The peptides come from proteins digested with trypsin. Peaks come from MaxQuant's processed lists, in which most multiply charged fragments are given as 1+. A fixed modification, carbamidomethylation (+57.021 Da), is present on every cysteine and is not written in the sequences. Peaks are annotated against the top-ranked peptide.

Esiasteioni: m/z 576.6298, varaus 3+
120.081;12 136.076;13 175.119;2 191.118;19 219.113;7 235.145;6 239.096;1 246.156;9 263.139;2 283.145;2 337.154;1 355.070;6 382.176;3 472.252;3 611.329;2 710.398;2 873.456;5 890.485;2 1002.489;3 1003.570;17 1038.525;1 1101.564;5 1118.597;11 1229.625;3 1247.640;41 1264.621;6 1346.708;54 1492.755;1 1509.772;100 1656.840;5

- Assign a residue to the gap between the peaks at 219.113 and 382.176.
  Delta = 163.063; match: tyrosine (Y) (residue mass 163.063).

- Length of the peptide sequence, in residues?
  It contains 14 residues.

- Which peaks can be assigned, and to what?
  175.119 y_1 +R; 246.156 y_2 +A; 472.252 y_4 +PE; 890.485 y_7 +YVR; 1003.570 y_8 +L; 1118.597 y_9 +D; 1247.640 y_10 +E; 1346.708 y_11 +V; 1509.772 y_12 +Y; 1656.840 y_13 +F; 219.113 b_2 +AF; 382.176 b_3 +Y; 611.329 y_5-NH3; 710.398 y_6-NH3; 873.456 y_7-NH3; 1101.564 y_9-NH3; 1229.625 y_10-H2O; 1492.755 y_12-NH3; 191.118 a_2; 235.145 internal-YV-CO; 263.139 internal-YV; 120.081 Imm-F; 136.076 Imm-Y

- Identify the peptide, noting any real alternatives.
    AFYVEDLYVRPEAR	99%

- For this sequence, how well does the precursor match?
  The calculated m/z equals 576.6299; accordingly, the error equals -0.2 ppm.

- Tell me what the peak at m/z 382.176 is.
  m/z: 382.176 | Ion: b_3 | Description: the first 3 residues (AFY), charge 1+